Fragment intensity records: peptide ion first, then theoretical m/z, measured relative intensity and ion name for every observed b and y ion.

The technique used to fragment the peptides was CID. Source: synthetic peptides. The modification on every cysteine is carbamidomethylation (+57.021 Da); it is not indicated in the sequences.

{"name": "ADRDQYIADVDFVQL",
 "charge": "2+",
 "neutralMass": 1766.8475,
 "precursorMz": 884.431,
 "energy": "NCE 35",
 "mzs": [260.160, 343.172, 359.229, 458.199, 506.297, 524.738, 574.273, 586.258, 621.324, 631.786, 705.320, 720.393, 749.321, 754.854, 791.399, 818.884, 835.420, 862.405, 906.457, 933.442, 1019.541, 1048.469, 1147.538, 1182.604, 1262.565, 1310.663, 1409.633, 1425.690, 1508.702],
 "intensities": [0.08, 0.01, 0.10, 0.03, 0.07, 0.01, 0.02, 0.09, 0.18, 0.08, 0.33, 0.13, 0.23, 0.43, 0.01, 0.82, 0.15, 0.76, 0.23, 0.49, 0.11, 0.35, 0.85, 0.05, 0.30, 0.03, 0.31, 0.01, 1.00],
 "annotation": ["y2", "b3", "y3", "b4", "y4", "b9++", "b10++", "b5", "y5", "b11++", "b12++", "y6", "b6", "b13++", "y13++", "b14++", "y7", "b7", "y8", "b8", "y9", "b9", "b10", "y10", "b11", "y11", "b12", "y12", "b13"]}

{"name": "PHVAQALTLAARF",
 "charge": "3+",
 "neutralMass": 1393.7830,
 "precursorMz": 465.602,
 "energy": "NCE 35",
 "mzs": [166.086, 235.119, 289.176, 302.664, 322.187, 334.187, 339.700, 359.206, 393.224, 396.242, 405.224, 409.730, 431.761, 464.262, 495.790, 501.790, 533.283, 537.309, 577.346, 604.320, 615.359, 649.372, 678.393, 717.404, 818.452],
 "intensities": [0.15, 0.15, 0.21, 0.09, 0.15, 0.09, 0.24, 0.61, 0.88, 0.06, 0.06, 0.58, 0.15, 0.06, 0.06, 0.70, 0.06, 0.27, 0.39, 0.33, 1.00, 0.52, 0.48, 0.21, 0.12],
 "annotation": ["y1", "b2", "y5++", "b6++", "y2", "b3", "y6++", "b7++", "y3", "y7++", "b4", "b8++", "y8++", "y4", "y9++", "b10++", "b5", "b11++", "y5", "b6", "b12++", "y12++", "y6", "b7", "b8"]}

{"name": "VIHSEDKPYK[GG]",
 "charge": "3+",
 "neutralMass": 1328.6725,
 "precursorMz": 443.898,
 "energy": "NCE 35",
 "mzs": [213.160, 261.156, 283.650, 325.187, 341.164, 350.219, 382.701, 405.211, 437.251, 453.738, 490.738, 521.272, 535.269, 559.267, 566.293, 615.809, 649.367, 681.320, 764.394, 809.415],
 "intensities": [0.17, 0.24, 0.02, 0.12, 0.03, 0.26, 0.10, 0.15, 0.56, 0.04, 0.24, 0.23, 0.39, 1.00, 0.19, 0.13, 0.02, 0.14, 0.05, 0.07],
 "annotation": ["b2", "y1", "b5++", "y4++", "b6++", "b3", "y5++", "b7++", "b4", "b8++", "y7++", "y3", "b9++", "y8++", "b5", "y9++", "y4", "b6", "y5", "b7"]}

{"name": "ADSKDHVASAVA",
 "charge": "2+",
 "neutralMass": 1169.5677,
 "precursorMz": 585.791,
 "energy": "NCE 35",
 "mzs": [187.071, 260.160, 412.698, 418.230, 456.215, 491.733, 492.759, 517.225, 541.267, 550.273, 654.284, 753.353, 769.384, 824.390, 911.422, 982.459, 984.511],
 "intensities": [0.02, 0.02, 0.10, 0.04, 0.15, 0.33, 0.37, 0.04, 1.00, 0.05, 0.06, 0.15, 0.02, 0.06, 0.09, 0.03, 0.01],
 "annotation": ["b2", "y3", "b8++", "y5", "b9++", "b10++", "y10++", "b5", "b11++", "y11++", "b6", "b7", "y8", "b8", "b9", "b10", "y10"]}

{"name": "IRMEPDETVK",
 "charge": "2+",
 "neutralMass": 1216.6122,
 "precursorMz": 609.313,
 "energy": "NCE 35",
 "mzs": [246.181, 270.192, 344.679, 347.229, 371.681, 401.233, 409.201, 436.203, 474.721, 476.271, 486.726, 530.276, 536.261, 552.771, 591.298, 627.328, 688.351, 742.355, 817.394, 871.398, 948.434, 972.445, 1071.514, 1104.535],
 "intensities": [0.10, 0.06, 0.06, 0.19, 0.03, 0.03, 0.08, 0.06, 0.02, 0.64, 0.25, 0.56, 0.08, 0.08, 0.96, 0.05, 0.32, 1.00, 0.04, 0.41, 0.20, 0.40, 0.60, 0.03],
 "annotation": ["y2", "b2", "y6++", "y3", "b6++", "b3", "y7++", "b7++", "y8++", "y4", "b8++", "b4", "b9++", "y9++", "y5", "b5", "y6", "b6", "y7", "b7", "y8", "b8", "b9", "y9"]}

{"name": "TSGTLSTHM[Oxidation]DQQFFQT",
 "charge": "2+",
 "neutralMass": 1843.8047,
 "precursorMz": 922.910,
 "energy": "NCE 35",
 "mzs": [393.193, 395.193, 460.240, 524.224, 542.261, 547.272, 588.253, 648.320, 649.777, 652.283, 670.320, 693.293, 725.817, 749.835, 785.379, 798.378, 799.351, 800.359, 828.870, 863.380, 913.405, 932.414, 1047.441, 1060.440, 1175.500, 1197.499, 1298.547, 1303.558, 1385.579, 1450.627, 1597.695],
 "intensities": [0.01, 0.10, 0.02, 0.09, 0.08, 0.02, 0.06, 0.02, 0.02, 0.10, 0.11, 0.02, 0.31, 0.04, 0.10, 0.06, 0.31, 0.14, 0.13, 1.00, 0.14, 0.02, 0.13, 0.03, 0.24, 0.04, 0.04, 0.35, 0.07, 0.43, 0.40],
 "annotation": ["b8++", "y3", "b5", "b10++", "y4", "b6", "b11++", "b7", "y10++", "b12++", "y5", "y11++", "b13++", "y12++", "b8", "y6", "b14++", "y13++", "y14++", "b15++", "y7", "b9", "b10", "y8", "b11", "y9", "y10", "b12", "y11", "b13", "b14"]}

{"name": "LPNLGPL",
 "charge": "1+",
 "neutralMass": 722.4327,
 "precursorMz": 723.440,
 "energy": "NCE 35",
 "mzs": [211.144, 229.155, 286.176, 325.187, 399.260, 438.271, 495.293, 513.303, 592.345, 610.356],
 "intensities": [0.03, 0.22, 0.12, 0.56, 0.05, 0.57, 1.00, 0.21, 0.12, 0.55],
 "annotation": ["b2", "y2", "y3", "b3", "y4", "b4", "b5", "y5", "b6", "y6"]}

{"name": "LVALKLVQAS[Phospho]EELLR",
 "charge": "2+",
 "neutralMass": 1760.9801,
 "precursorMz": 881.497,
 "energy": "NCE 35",
 "mzs": [284.197, 288.203, 369.268, 397.281, 401.287, 433.297, 449.208, 468.816, 513.237, 525.376, 530.330, 552.315, 562.771, 619.313, 638.460, 659.372, 681.357, 683.361, 737.528, 739.903, 775.421, 794.442, 824.955, 826.371, 865.587, 897.408, 936.624, 1025.466, 1103.622, 1124.535, 1232.665, 1237.619, 1361.708, 1365.714, 1474.792, 1587.876],
 "intensities": [0.11, 0.09, 0.08, 0.08, 0.12, 0.05, 0.04, 0.04, 0.02, 0.15, 0.07, 0.01, 0.03, 0.05, 0.48, 0.28, 0.10, 0.13, 1.00, 0.24, 0.26, 0.17, 0.28, 0.46, 0.33, 0.13, 0.17, 0.03, 0.04, 0.20, 0.04, 0.24, 0.04, 0.06, 0.05, 0.03],
 "annotation": ["b3", "y2", "b7++", "b4", "y3", "b8++", "y7++", "b9++", "y8++", "b5", "y4", "b10++", "y9++", "y10++", "b6", "y5", "b12++", "y11++", "b7", "y12++", "y13++", "b14++", "y14++", "y6", "b8", "y7", "b9", "y8", "b10", "y9", "b11", "y10", "b12", "y11", "b13", "b14"]}

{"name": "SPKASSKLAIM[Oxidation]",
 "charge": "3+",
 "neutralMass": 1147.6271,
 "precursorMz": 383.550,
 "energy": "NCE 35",
 "mzs": [166.053, 279.137, 313.187, 343.695, 350.174, 400.237, 435.756, 463.258, 471.256, 482.778, 492.298],
 "intensities": [0.19, 0.08, 0.01, 0.03, 0.02, 0.04, 0.12, 0.01, 0.01, 0.04, 1.00],
 "annotation": ["y1", "y2", "b3", "b7++", "y3", "b8++", "b9++", "y4", "b5", "y9++", "b10++"]}